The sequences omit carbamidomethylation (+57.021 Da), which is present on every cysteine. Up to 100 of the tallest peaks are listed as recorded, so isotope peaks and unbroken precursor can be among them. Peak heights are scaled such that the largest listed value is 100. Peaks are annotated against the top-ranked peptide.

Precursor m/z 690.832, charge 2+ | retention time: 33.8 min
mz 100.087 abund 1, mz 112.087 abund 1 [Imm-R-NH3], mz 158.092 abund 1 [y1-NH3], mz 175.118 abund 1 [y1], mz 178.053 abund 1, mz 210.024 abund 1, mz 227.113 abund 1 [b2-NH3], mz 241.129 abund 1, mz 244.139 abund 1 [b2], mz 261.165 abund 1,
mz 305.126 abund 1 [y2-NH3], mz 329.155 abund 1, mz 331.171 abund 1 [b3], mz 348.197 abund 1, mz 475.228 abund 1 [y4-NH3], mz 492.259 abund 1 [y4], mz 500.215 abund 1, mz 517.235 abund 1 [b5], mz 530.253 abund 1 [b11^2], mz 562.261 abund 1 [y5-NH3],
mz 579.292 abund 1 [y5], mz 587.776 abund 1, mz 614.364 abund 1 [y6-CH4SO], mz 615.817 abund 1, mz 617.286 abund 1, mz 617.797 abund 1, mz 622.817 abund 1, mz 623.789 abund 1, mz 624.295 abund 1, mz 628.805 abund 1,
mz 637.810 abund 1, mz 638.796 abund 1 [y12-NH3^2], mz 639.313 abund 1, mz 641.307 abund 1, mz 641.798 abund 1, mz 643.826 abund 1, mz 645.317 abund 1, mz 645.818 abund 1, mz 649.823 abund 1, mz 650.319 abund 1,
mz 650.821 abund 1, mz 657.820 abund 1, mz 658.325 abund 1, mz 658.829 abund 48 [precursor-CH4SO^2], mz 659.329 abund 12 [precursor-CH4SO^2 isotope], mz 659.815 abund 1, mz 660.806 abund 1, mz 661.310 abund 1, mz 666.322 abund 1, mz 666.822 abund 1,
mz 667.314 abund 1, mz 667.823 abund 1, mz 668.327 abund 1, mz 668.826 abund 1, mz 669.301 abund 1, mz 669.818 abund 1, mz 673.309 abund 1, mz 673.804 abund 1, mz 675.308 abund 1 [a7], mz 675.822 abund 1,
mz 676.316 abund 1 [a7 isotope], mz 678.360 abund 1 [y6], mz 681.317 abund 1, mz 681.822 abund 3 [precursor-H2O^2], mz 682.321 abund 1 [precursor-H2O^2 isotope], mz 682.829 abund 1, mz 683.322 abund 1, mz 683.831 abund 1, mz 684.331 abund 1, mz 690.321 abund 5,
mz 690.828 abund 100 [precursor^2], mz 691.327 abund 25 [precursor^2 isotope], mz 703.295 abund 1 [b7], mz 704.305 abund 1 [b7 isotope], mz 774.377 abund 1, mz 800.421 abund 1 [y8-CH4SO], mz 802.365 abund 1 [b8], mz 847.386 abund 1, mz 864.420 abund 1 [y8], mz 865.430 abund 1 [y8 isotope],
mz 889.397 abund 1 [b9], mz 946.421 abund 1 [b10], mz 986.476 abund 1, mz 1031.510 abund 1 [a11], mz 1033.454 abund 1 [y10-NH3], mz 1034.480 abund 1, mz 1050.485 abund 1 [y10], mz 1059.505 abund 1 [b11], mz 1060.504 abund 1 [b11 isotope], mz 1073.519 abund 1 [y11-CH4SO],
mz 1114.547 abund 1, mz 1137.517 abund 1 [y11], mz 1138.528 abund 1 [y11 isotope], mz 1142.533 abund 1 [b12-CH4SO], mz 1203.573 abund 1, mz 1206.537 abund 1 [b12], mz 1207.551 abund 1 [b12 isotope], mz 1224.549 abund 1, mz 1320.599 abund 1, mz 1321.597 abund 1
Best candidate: SRSGEGEVSGLM(+15.99)R
ID confidence: 0.90
Runners-up: none
PTMs: oxidation on M12
Elemental formula: C53H93N19O22S
Share of listed intensity explained: 91%
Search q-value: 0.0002
Source protein: Transcription intermediary factor 1-beta (TRIM28, Q13263)
Location: 471-483
Protein's organism: Homo sapiens

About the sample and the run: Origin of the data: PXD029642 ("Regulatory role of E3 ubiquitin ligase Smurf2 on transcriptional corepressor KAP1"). The sample analysed here came from Homo sapiens. Recorded for this sample: strain: HEK293T; material: cells; genotype: FLAG-KAP1 overexpression. Peptides were produced with trypsin as the protease. Which instrument and fragmentation? Q Exactive and HCD.